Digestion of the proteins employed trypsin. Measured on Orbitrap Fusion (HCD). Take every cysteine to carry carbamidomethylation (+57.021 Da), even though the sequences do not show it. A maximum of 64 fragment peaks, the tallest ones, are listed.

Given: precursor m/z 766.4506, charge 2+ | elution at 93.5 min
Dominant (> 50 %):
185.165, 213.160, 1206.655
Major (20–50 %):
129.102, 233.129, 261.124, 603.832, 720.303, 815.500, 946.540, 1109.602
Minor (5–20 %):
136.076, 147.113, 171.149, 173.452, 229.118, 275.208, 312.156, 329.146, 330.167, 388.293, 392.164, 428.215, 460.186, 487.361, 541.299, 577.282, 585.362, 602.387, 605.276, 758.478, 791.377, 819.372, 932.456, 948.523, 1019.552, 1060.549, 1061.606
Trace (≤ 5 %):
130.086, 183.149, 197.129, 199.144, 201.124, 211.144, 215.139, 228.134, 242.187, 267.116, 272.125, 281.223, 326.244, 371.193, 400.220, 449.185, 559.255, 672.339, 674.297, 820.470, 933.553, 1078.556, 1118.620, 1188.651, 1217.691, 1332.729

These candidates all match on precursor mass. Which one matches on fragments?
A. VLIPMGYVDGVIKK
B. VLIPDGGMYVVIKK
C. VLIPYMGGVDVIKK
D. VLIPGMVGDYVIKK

Candidate C, VLIPYMGGVDVIKK.

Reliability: 0.99
Ion assignments: 147.11 = y1, 275.21 = y2, 388.29 = y3, 487.36 = y4, 602.39 = y5, 758.48 = y7, 815.50 = y8, 946.54 = y9, 1109.60 = y10, 1206.66 = y11, 603.83 = y11++, 213.16 = b2, 326.24 = b3, 129.10 = y1-H2O, 130.09 = y1-NH3, 585.36 = y5-NH3, 1188.65 = y11-H2O, 185.17 = a2, 183.15 = int(IP-CO), 211.14 = int(IP), 233.13 = int(PY-CO), 242.19 = int(IK), 261.12 = int(PY), 272.13 = int(GVD), 329.15 = int(GGVD), 371.19 = int(GVDV), 392.16 = int(PYM), 449.19 = int(PYMG), 605.28 = int(PYMGGV), 136.08 = Imm-Y
Likely co-fragmented peptide: IDTIYGVSYAVVAPEHPIVEK, 3+, precursor 767.41. Ions: 229.12 = b2, 330.17 = b3, 1019.55 = y9, 1118.62 = y10, 1217.69 = y11